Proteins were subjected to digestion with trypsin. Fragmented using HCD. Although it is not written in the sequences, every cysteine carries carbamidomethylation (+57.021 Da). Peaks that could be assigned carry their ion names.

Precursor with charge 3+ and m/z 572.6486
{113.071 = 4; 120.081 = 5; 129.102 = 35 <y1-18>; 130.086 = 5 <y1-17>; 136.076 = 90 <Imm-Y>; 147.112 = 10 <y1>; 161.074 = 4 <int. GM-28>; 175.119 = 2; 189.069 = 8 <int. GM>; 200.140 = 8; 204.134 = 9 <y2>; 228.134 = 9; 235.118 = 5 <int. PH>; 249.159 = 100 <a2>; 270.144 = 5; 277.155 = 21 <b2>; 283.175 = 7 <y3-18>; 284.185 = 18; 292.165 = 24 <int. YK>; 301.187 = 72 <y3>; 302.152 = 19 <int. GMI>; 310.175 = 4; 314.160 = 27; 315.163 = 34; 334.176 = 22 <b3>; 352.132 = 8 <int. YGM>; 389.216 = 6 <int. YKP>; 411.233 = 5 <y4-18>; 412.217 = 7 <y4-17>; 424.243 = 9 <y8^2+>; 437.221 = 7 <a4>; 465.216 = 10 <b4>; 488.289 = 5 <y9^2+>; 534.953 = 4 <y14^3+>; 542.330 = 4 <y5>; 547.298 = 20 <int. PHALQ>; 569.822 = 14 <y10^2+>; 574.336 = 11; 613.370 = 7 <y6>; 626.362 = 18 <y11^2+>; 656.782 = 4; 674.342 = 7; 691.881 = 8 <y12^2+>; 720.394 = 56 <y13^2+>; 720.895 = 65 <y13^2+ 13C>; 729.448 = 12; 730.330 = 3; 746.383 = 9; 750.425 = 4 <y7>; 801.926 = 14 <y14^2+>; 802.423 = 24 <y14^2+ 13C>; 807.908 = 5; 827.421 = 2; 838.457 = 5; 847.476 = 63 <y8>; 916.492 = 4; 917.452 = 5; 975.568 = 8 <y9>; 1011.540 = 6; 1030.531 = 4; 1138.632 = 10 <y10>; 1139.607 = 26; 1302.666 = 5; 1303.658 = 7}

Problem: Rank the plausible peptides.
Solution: LYGMIYKPHALQPGK, probability 99%